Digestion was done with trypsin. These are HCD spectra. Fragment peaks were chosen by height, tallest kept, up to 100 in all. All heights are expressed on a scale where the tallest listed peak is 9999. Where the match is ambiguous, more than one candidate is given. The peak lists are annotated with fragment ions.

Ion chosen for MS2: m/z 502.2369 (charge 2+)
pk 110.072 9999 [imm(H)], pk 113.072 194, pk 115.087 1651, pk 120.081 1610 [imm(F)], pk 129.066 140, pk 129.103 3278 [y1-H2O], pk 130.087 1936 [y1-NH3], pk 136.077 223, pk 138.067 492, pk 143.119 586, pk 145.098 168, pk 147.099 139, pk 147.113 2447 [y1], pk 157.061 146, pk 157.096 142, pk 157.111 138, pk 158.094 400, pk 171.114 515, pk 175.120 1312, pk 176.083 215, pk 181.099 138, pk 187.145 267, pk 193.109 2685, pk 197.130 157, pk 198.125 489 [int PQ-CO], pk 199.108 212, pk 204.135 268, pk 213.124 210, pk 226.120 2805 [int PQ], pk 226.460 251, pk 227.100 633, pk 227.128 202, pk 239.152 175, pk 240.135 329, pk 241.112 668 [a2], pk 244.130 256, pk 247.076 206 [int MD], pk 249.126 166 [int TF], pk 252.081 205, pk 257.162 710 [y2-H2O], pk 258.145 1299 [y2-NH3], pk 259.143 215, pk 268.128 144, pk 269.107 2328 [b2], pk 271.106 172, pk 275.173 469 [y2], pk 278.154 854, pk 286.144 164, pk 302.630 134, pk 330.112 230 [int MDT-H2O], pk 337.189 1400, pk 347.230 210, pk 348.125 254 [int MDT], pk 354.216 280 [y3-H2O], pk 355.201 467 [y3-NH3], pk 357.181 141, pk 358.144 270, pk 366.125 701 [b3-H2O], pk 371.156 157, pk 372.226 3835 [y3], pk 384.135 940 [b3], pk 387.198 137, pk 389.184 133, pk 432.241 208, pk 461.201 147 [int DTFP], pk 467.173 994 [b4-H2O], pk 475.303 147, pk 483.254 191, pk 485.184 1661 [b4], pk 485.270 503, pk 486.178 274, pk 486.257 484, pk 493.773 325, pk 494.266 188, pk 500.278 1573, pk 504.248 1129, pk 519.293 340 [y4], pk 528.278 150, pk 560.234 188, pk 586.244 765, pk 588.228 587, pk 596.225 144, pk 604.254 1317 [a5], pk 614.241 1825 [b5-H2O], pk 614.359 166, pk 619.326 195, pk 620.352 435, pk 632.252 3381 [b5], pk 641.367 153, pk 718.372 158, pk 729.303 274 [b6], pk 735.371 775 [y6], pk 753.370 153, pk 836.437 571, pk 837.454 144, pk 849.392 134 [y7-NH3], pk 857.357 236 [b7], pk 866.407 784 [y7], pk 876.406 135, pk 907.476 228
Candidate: HMDTFPQK (prob. 0.99)
Modified residues: none
Chemical formula: C44H66N12O13S
Theoretical neutral mass: 1002.4593 Da
Mass error: -0.1 ppm
Explained intensity: 65%